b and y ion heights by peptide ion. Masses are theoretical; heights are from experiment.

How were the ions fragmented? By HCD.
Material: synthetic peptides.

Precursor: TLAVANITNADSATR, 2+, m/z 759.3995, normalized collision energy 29
'175.119': 11.0 <y1>
'215.139': 63.0 <b2>
'276.167': 3.0 <y2>
'286.176': 95.0 <b3>
'347.204': 4.0 <y3>
'385.245': 17.0 <b4>
'434.236': 25.0 <y4>
'456.282': 8.0 <b5>
'549.263': 10.0 <y5>
'570.325': 4.0 <b6>
'620.300': 11.0 <y6>
'683.409': 8.0 <b7>
'734.343': 28.0 <y7>
'835.390': 100.0 <y8>
'948.474': 28.0 <y9>
'1062.517': 55.0 <y10>
'1133.555': 84.0 <y11>
'1232.623': 21.0 <y12>
'1303.660': 16.0 <y13>

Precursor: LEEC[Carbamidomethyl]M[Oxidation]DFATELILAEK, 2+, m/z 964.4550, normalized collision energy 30
'147.113': 28.0 <y1>
'243.134': 67.0 <b2>
'276.155': 41.0 <y2>
'347.193': 85.0 <y3>
'372.177': 20.0 <b3>
'460.277': 100.0 <y4>
'532.207': 8.0 <b4>
'573.361': 33.0 <y5>
'686.445': 22.0 <y6>
'778.870': 7.0 <y13 2+>
'794.270': 16.0 <b6>
'815.487': 22.0 <y7>
'916.535': 61.0 <y8>
'987.572': 62.0 <y9>
'1134.641': 27.0 <y10>
'1249.667': 21.0 <y11>
'1355.549': 5.0 <b11>
'1396.703': 7.0 <y12>

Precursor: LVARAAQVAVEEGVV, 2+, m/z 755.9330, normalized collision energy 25
'118.086': 2.0 <y1>
'213.160': 3.0 <b2>
'217.155': 10.0 <y2>
'274.176': 5.0 <y3>
'403.219': 7.0 <y4>
'405.253': 9.0 <b8 2+>
'440.298': 2.0 <b4>
'440.772': 34.0 <b9 2+>
'490.306': 36.0 <b10 2+>
'511.335': 2.0 <b5>
'532.261': 11.0 <y5>
'554.827': 43.0 <b11 2+>
'582.372': 7.0 <b6>
'619.349': 36.0 <b12 2+>
'631.330': 4.0 <y6>
'647.859': 100.0 <b13 2+>
'697.394': 14.0 <b14 2+>
'702.367': 3.0 <y7>
'710.431': 15.0 <b7>
'801.435': 1.0 <y8>
'809.499': 34.0 <b8>
'880.536': 41.0 <b9>
'929.494': 1.0 <y9>
'979.605': 72.0 <b10>
'1108.647': 23.0 <b11>
'1237.690': 12.0 <b12>
'1294.711': 32.0 <b13>
'1298.706': 1.0 <y13>
'1393.780': 2.0 <b14>

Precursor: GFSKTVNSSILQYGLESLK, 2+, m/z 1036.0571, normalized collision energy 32
'147.113': 47.1 <y1>
'347.229': 29.4 <y3>
'476.271': 41.2 <y4>
'521.272': 52.9 <b5>
'620.340': 35.3 <b6>
'646.377': 100.0 <y6>
'809.440': 58.8 <y7>
'821.415': 29.4 <b8>
'937.499': 23.5 <y8>
'1050.583': 58.8 <y9>
'1163.667': 29.4 <y10>
'1250.699': 35.3 <y11>
'1262.674': 23.5 <b12>
'1337.731': 64.7 <y12>
'1451.774': 94.1 <y13>
'1550.842': 47.1 <y14>
'1651.890': 70.6 <y15>

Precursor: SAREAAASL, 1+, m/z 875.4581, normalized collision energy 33
'159.076': 31.2 <b2>
'219.134': 20.8 <y2>
'315.178': 100.0 <b3>
'444.220': 89.6 <b4>
'515.257': 18.2 <b5>
'586.294': 32.5 <b6>
'657.331': 61.0 <b7>
'717.389': 37.7 <y7>
'744.363': 68.8 <b8>

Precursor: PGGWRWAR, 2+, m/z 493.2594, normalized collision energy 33
'155.081': 30.0 <b2>
'175.119': 100.0 <y1>
'212.103': 15.0 <b3>
'246.156': 9.0 <y2>
'370.685': 9.0 <b6 2+>
'387.712': 4.0 <y5 2+>
'398.182': 5.0 <b4>
'406.204': 7.0 <b7 2+>
'416.222': 12.0 <y6 2+>
'432.235': 23.0 <y3>
'444.733': 17.0 <y7 2+>
'554.283': 15.0 <b5>
'588.336': 57.0 <y4>
'740.363': 15.0 <b6>
'774.416': 34.0 <y5>
'811.400': 27.0 <b7>
'831.437': 16.0 <y6>
'888.459': 5.0 <y7>